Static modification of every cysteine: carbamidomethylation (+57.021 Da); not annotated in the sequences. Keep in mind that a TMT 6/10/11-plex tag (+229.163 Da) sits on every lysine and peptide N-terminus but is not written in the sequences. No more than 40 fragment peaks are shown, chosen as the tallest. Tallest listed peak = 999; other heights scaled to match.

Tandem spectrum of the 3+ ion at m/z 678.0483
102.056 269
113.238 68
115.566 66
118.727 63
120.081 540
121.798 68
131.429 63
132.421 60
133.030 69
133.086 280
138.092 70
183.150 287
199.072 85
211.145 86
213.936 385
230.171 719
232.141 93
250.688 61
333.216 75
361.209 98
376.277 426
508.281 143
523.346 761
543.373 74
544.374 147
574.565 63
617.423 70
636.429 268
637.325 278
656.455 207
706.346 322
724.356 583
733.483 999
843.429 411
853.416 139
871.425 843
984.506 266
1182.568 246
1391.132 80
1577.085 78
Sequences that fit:
- MFESFIESVPLFK	0.99
PTMs: only the fixed ones
Chemical formula: C92[13C]8H152N16[15N]2O24S
Monoisotopic mass: 2031.1157 Da
Intensity explained: 78%
Backbone bonds with an ion: 10 of 12
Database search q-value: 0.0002
From protein: cAMP-dependent protein kinase type II-alpha regulatory subunit (Prkar2a, P12367)
Location: 248-260
Protein's organism: Mus musculus
Neutral mass: 2031.123 Da
Peak assignments:
m/z 376.277: y1+ +K
m/z 523.346: y2+ +F
m/z 636.429: y3+ +L
m/z 733.483: y4+ +P
m/z 361.209: b1+ +M
m/z 508.281: b2+ +F
m/z 637.325: b3+ +E
m/z 724.356: b4+ +S
m/z 871.425: b5+ +F
m/z 984.506: b6+ +I
m/z 706.346: b4-H2O+
m/z 853.416: b5-H2O+
m/z 1182.568: b8-H2O+
m/z 333.216: a1+
m/z 843.429: a5+
m/z 183.150: internal PL-CO
m/z 211.145: internal PL
m/z 102.056: imm E
m/z 120.081: imm F
m/z 230.171: tag ion

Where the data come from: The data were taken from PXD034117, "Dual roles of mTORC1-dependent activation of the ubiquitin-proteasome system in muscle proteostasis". Species of origin: Mus musculus. The sample: material: skeletal muscle. The proteins were cleaved with trypsin. The spectra were recorded on Q Exactive HF.